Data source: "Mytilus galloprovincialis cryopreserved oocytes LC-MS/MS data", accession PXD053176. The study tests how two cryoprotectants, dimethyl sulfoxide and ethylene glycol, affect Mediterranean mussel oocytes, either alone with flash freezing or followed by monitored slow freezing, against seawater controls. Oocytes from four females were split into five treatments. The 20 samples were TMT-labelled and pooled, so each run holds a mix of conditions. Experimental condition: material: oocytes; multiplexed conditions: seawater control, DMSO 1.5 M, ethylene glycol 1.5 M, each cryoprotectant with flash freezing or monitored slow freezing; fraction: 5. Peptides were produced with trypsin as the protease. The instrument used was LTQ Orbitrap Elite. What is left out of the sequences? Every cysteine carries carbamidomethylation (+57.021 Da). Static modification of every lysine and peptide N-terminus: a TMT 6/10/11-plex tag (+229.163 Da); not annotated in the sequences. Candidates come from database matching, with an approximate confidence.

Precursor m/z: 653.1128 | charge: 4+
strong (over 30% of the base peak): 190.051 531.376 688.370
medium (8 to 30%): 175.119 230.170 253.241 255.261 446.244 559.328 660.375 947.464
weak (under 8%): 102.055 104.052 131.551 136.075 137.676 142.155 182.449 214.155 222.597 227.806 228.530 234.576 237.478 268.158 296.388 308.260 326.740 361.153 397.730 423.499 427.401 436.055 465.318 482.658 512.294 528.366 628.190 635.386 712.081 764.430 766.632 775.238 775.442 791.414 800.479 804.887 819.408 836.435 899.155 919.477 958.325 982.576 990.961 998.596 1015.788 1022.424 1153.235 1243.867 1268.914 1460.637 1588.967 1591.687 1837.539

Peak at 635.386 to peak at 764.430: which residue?
The spacing of 129.044 matches glutamate (E), whose residue mass is 129.043.

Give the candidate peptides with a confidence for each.
TDLEMQIEGLKEELAYLR 0.99

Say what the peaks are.
102.055  imm. E
104.052  imm. M
136.075  imm. Y
175.119  y1+
230.170  tag ion
446.244  b2+
528.366  int. GLK
559.328  b3+
635.386  y5+
660.375  a4+
688.370  b4+
764.430  y6+
775.442  y11++
791.414  a5+
819.408  b5+
919.477  a6+
947.464  b6+